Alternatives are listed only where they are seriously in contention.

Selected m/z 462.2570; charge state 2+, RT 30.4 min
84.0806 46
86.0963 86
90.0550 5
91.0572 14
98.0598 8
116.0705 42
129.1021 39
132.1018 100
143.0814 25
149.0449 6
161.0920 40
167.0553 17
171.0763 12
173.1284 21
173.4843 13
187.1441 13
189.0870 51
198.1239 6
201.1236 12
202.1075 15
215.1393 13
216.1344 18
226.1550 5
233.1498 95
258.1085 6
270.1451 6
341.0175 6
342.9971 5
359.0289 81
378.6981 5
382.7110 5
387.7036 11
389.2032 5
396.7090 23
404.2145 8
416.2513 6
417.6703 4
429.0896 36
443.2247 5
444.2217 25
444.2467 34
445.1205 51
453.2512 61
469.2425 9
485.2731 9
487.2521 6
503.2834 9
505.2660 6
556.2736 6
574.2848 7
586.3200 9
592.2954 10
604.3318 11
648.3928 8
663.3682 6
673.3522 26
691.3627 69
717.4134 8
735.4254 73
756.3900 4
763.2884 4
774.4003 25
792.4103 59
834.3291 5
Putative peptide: STSKTSVTL (0.65) or STSSKTVTL (0.30)
The fragments do not clearly separate these candidates.
Precursor neutral mass: 922.499 Da
Fragment assignments under the best match: {"132.1018": "y1", "233.1498": "y2", "86.0963": "immonium L/I", "735.4254": "y7", "691.3627": "b7", "453.2512": "precursor-H2O 2+", "792.4103": "b8", "189.0870": "b2", "84.0806": "immonium K-NH3", "161.0920": "a2", "673.3522": "b7-H2O", "774.4003": "b8-H2O", "396.7090": "b8 2+", "173.1284": "internal VT-CO", "216.1344": "internal SK", "215.1393": "y2-H2O", "201.1236": "internal VT", "171.0763": "b2-H2O", "387.7036": "b8-H2O 2+", "592.2954": "b6", "648.3928": "y6", "717.4134": "y7-H2O", "404.2145": "b4", "574.2848": "b6-H2O", "198.1239": "internal SK-H2O", "505.2660": "b5", "416.2513": "internal KTSV", "663.3682": "a7", "487.2521": "b5-H2O", "258.1085": "b3-H2O", "389.2032": "internal TSVT"}

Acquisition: Sample from Homo sapiens. Sample details: run type: fraction series; strain: SK-N-MC expressing HLA-A*02:01; material: cells; health: Ewing sarcoma; treatment: interferon gamma; dose: 100 IU/mL; time: 24 h; extract: HLA class I peptides (bb7.2 immunoprecipitation); fraction: 2. Proteolytic digestion was not part of the sample preparation. Run on Orbitrap Fusion, fragmented with HCD.